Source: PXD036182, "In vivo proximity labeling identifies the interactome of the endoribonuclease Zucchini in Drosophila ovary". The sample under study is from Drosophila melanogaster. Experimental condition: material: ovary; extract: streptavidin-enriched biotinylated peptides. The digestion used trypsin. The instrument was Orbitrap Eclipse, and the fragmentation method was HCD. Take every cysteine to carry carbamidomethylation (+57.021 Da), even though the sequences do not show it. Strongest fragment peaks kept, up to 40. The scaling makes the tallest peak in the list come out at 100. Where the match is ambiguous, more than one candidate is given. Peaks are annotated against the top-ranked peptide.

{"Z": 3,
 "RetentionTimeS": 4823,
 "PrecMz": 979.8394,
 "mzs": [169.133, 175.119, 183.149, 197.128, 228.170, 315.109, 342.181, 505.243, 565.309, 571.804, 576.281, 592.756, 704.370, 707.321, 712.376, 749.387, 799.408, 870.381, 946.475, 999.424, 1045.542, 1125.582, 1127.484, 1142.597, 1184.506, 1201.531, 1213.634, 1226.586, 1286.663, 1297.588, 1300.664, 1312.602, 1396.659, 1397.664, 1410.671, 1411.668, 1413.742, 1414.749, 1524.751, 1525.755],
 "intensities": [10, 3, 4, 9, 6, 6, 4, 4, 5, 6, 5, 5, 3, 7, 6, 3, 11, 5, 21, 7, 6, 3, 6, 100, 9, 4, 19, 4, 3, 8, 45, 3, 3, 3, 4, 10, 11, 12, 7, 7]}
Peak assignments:
| m/z | ion |
|---|---|
| 175.119 | y(1) |
| 565.309 | y(4) |
| 712.376 | y(5) |
| 799.408 | y(6) |
| 946.475 | y(7) |
| 1045.542 | y(8) |
| 1142.597 | y(9) |
| 571.804 | y(9)^2 |
| 1213.634 | y(10) |
| 1300.664 | y(11) |
| 1413.742 | y(12) |
| 228.170 | b(2) |
| 1226.586 | b(10) |
| 1411.668 | b(12) |
| 1524.751 | b(13) |
| 169.133 | int PV-CO |
| 197.128 | int PV |
| 342.181 | int PPF |
| 505.243 | int PPFY |
| 576.281 | int PPFYA |
| 707.321 | int PPFYAM |
| 1414.749 | y(12)+i |
| 1525.755 | b(13)+i |
Peptide: VKPPFYAMYEQGLISAPVFSFYLNR (0.99)
Modifications: none; Chemical formula: C142H205N31O35S; Calculated monoisotopic mass: 2936.4935 Da; Mass error: +1.0 ppm; Share of listed intensity explained: 80%; Backbone bonds with an ion: 13 of 24; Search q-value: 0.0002; Species: Drosophila melanogaster